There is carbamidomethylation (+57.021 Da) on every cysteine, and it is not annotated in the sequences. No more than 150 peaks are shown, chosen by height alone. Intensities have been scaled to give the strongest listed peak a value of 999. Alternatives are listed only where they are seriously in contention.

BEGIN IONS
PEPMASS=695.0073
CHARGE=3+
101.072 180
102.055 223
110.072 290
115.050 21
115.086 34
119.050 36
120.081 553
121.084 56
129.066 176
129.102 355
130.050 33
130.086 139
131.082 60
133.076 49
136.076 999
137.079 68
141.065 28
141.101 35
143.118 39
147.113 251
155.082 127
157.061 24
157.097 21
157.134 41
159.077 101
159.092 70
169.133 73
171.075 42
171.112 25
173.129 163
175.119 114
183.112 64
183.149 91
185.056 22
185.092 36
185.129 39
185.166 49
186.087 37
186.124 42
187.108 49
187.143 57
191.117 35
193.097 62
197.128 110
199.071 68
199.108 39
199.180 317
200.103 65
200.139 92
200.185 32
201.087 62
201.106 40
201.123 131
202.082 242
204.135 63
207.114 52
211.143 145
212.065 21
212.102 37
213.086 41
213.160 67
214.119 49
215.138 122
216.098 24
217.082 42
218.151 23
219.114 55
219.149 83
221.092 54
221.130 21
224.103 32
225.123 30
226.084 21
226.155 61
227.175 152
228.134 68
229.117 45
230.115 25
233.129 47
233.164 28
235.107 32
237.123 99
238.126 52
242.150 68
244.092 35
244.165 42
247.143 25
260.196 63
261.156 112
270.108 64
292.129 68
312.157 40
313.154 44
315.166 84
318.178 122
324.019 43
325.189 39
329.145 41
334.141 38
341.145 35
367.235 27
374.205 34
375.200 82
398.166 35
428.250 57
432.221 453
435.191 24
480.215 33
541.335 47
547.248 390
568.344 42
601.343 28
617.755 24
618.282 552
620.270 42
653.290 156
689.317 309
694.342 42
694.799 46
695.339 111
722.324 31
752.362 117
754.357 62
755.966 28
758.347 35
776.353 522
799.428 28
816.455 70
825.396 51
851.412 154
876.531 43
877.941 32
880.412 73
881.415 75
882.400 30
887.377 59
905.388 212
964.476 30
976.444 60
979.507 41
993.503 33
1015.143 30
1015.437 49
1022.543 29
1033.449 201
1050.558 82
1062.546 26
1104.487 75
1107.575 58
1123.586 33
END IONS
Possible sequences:
1. LLSNLFAGYAGAESAADGGGGGK [0.99]
Molecular formula: C90H139N25O32; Calculated mass: 2082.0018 Da; Precursor mass error: -0.8 ppm; Matched intensity: 67%; Source protein: Myosin-7 (LOC100329748, A0AC58ISS6); Observed mass: 2082.000 Da
Peak labels: 101.07 [AG-28 internal] | 102.06 [immonium E] | 115.05 [GG internal] | 120.08 [immonium F] | 121.08 [immonium F isotope] | 129.07 [AG internal] | 129.10 [y1-18] | 130.09 [y1-17] | 131.08 [y3^2+] | 136.08 [immonium Y] | 137.08 [immonium Y isotope] | 141.07 [SA-18 internal] | 147.11 [y1] | 159.08 [SA internal] | 173.13 [LS-28 internal] | 183.11 [LS-18 internal] | 186.12 [y2-18] | 187.11 [y2-17] | 191.12 [FA-28 internal] | 193.10 [GY-28 internal] | 199.07 [ES-18 internal] | 199.18 [a2] | 200.10 [AGA internal] | 200.14 [NL-28 internal] | 200.19 [a2 isotope] | 201.09 [AE internal] | 201.12 [LS internal] | 202.08 [SN internal] | 204.14 [y2] | 207.11 [YA-28 internal] | 212.10 [SAA-18 internal] | 217.08 [ES internal] | 219.11 [FA internal] | 221.09 [GY internal] | 227.18 [b2] | 228.13 [NL internal] | 230.12 [SAA internal] | 235.11 [YA internal] | 244.09 [ADG internal] | 261.16 [y3] | 292.13 [AGY internal] | 315.17 [LSN internal] | 318.18 [y4] | 329.15 [AGAE internal] | 375.20 [y5] | 428.25 [b4] | 432.22 [y6] | 480.22 [y12-17^2+] | 541.34 [b5] | 547.25 [y7] | 618.28 [y8] | 689.32 [y9] | 758.35 [y10-18] | 776.35 [y10] | 799.43 [b8-17] | 816.46 [b8] | 887.38 [y11-18] | 905.39 [y11] | 976.44 [y12] | 979.51 [b9] | 1015.44 [y13-18] | 1033.45 [y13] | 1050.56 [b10] | 1104.49 [y14] | 1107.58 [b11]

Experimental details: The sample material stems from Danio rerio. Conditions of this sample: material: larval heads. Protease for the digest: trypsin. The measurements were made on Q Exactive. The peak lists were processed by MaxQuant, which moves fragments of known charge to their 1+ m/z.